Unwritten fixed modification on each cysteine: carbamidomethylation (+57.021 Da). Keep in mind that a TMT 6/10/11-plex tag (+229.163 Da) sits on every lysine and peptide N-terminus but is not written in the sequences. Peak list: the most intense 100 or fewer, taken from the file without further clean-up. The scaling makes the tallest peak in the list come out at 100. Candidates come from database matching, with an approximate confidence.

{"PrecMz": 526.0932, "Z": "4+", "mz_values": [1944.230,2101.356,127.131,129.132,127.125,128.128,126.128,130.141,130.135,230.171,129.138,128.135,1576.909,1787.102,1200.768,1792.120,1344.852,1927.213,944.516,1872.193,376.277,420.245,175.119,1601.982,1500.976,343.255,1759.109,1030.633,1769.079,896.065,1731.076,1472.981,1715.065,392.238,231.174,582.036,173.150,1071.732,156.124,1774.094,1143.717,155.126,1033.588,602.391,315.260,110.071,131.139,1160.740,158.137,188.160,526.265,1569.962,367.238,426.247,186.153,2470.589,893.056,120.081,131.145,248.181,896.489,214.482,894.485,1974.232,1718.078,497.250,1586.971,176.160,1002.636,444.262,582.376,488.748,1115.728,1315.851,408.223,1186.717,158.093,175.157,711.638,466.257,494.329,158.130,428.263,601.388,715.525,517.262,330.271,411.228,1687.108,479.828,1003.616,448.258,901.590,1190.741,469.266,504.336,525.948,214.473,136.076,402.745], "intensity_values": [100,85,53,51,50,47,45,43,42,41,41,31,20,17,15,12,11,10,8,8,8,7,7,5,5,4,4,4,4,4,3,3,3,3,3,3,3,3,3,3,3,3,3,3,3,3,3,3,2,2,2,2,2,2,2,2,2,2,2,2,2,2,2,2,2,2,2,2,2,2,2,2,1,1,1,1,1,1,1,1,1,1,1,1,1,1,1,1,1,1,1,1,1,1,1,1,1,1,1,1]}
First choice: LSNKELKPQK (confidence 0.90)
Modifications: only the fixed ones
Theoretical neutral mass: 2100.3442 Da
Backbone bonds with an ion: 7 of 9
From protein: DNA topoisomerase 2-alpha (TOP2A, P11388)
Measured neutral mass: 2100.344 Da
Assignments: 2101.356: p | 127.131: tag reporter | 129.132: tag reporter | 127.125: tag reporter | 128.128: tag reporter | 126.128: tag reporter | 130.141: tag reporter | 130.135: tag reporter | 230.171: tag ion | 129.138: tag reporter | 128.135: tag reporter | 1200.768: y6 | 376.277: y1 | 1500.976: b7 | 343.255: b1 | 1759.109: y9 | 1030.633: b5 | 1472.981: a7 | 231.174: tag ion 13C | 1071.732: y5 | 1143.717: b6 | 315.260: a1 | 131.139: tag reporter | 131.145: tag reporter | 1002.636: a5 | 1115.728: a6 | 601.388: y3 | 479.828: y4(2+) | 901.590: b4 | 504.336: y2

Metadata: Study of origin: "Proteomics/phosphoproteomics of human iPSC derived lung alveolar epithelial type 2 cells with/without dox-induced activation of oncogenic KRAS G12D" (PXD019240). Origin (species): Homo sapiens. Recorded for this sample: strain: iPSC line with NKX2-1 GFP and SFTPC tdTomato reporters; material: iPSC-derived alveolar epithelial type 2 cells; genotype: doxycycline-inducible KRAS G12D in AAVS1; extract: whole proteome; tmt mix: doxycycline vs vehicle. Protease used: trypsin. What were the spectra measured on? Q Exactive HF-X. Fragment peaks have been charge-reduced to 1+ wherever their charge could be determined.